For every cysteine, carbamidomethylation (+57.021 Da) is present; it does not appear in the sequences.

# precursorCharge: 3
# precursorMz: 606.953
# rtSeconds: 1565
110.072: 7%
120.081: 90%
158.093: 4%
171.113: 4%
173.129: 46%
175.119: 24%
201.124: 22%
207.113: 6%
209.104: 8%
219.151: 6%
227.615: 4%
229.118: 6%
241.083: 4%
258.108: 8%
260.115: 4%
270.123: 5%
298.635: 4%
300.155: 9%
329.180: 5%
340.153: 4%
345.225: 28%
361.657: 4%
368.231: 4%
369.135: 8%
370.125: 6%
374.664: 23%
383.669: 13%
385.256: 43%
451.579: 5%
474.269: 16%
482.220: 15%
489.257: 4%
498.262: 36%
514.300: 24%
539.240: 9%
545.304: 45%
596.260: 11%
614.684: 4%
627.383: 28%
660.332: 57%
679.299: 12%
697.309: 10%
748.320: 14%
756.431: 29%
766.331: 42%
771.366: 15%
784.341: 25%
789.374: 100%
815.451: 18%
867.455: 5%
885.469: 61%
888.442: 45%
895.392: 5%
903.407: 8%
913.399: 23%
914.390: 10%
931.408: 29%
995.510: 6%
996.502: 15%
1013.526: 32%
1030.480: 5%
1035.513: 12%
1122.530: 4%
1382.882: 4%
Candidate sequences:
  HACIGGTSFVEDAEGLR: firm
Mods: only the fixed ones | Theoretical neutral mass: 1817.8366 Da | Matched intensity: 61% | Bond coverage: 15 of 16 | Protein match: ATP-dependent RNA helicase eIF4A (TIF1, P10081) | Species: Saccharomyces cerevisiae | Termini: one end was not made by the enzyme | Stretches of unproven order: H1-A2
Peak assignments: y7 at 789.37 | immonium F at 120.08 | y6 at 660.33 | y5 at 545.30 | y8 at 888.44 | b15++ at 766.33 | b9 at 931.41 | y3 at 345.23 | b8 at 784.34 | y1 at 175.12 | b9-H2O at 913.40 | internal VE-CO at 201.12 | y4 at 474.27 | y7-H2O at 771.37 | b4 at 482.22 | b8-H2O++ at 383.67 | b7-H2O at 679.30 | y9 at 1035.51 | b6 at 596.26 | b7 at 697.31 | internal EGL at 300.16 | b5 at 539.24 | internal AEG at 258.11 | b2 at 209.10 | b3 at 369.14 | immonium H at 110.07 | internal VE at 229.12 | internal IGGT at 329.18 | b10 at 1030.48 | b5++ at 270.12 | y1-NH3 at 158.09 | internal IG at 171.11 | b6++ at 298.64 | b7-H2O++ at 340.15

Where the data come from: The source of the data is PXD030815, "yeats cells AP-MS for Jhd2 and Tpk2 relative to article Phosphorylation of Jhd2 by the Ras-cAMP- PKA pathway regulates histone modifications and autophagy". The sample derives from Saccharomyces cerevisiae. Experimental condition: material: affinity-purified protein complexes from cell lysate; medium: YPD rich medium; time: grown to OD600 1.0; extract: anti-FLAG or IgG bead affinity purification, on-bead trypsin digest. Peptides were generated by digestion with trypsin. The mass spectrometer used was Q Exactive HF, with HCD as the fragmentation method.